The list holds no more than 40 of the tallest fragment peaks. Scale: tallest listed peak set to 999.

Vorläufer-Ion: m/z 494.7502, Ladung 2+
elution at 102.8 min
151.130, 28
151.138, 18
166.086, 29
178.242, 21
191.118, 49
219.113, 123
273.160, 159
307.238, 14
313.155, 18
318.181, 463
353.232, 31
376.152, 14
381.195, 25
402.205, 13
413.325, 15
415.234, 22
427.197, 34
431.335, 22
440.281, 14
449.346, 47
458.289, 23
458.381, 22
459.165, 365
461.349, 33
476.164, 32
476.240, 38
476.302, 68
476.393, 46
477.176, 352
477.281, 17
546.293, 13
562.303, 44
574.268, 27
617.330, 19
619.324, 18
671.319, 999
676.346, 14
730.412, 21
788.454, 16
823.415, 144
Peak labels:
- 166.09: y1
- 191.12: a2
- 219.11: b2
- 313.16: y2
- 318.18: b3
- 415.23: b4
- 427.20: y4
- 562.30: b5
- 574.27: y5
- 619.32: b6
- 671.32: y6
- 676.35: b7
- 823.42: b8
Rank 1: FAVPFGGFF (near certain, 99%)
Mods: none | Chemical formula: C53H65N9O10 | Precursor error: +0.4 ppm | Intensity explained: 57% | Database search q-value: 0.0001 | From protein: Macrophage-expressed gene 1 protein (MPEG1, Q2M385) | Organism: Homo sapiens | Measured neutral mass: 987.486 Da

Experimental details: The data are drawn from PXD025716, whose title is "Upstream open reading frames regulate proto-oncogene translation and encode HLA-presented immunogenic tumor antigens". The sample material stems from Homo sapiens. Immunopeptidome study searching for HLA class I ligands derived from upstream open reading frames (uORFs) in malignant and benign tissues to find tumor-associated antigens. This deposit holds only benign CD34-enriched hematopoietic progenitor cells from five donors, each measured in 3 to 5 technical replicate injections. Sample details: material: CD34-enriched hematopoietic progenitor cells from mobilized blood; clinical group: benign (no hematological malignancy); extract: HLA class I peptides (W6/32 immunoaffinity); method: nano-LC-MS/MS, Orbitrap Fusion Lumos, CID, positive. No protease digestion was performed before the peptides were measured. MS/MS fragmentation: CID.